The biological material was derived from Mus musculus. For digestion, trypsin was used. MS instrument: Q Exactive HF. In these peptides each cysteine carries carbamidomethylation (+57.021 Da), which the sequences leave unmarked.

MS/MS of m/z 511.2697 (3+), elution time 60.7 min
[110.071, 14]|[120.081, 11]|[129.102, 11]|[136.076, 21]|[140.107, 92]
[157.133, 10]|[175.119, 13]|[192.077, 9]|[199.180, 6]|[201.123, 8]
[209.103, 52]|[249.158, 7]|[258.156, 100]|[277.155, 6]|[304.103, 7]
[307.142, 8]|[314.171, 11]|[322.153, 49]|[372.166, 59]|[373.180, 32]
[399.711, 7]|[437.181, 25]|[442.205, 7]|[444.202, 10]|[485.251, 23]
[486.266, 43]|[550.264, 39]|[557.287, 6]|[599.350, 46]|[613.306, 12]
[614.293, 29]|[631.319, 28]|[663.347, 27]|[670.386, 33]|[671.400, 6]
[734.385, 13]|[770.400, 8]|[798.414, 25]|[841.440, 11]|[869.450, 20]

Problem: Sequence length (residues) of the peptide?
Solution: A total of 12 residues.

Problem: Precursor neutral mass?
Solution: 1530.787 Da, obtained as 3 × (m/z − 1.00728).

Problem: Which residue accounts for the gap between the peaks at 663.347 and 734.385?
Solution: With a residue mass of 71.037, alanine (A) matches the gap of 71.038.

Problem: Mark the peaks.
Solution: 175.119 [y1], 322.153 [y2], 437.181 [y3], 550.264 [y4], 663.347 [y5], 734.385 [y6], 209.103 [b2], 372.166 [b3], 485.251 [b4], 614.293 [b5], 798.414 [b6], 399.711 [b6^2+], 869.450 [b7], 258.156 [y2-CH4SO], 373.180 [y3-CH4SO], 486.266 [y4-CH4SO], 599.350 [y5-CH4SO], 670.386 [y6-CH4SO], 249.158 [int YL-CO], 277.155 [int YL], 314.171 [int EK[Propionyl]], 110.071 [imm(H)], 136.076 [imm(Y)]

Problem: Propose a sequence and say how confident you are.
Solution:
1. AHYLEK[Propionyl]ALLDM[Oxidation]R (fairly confident, 90%)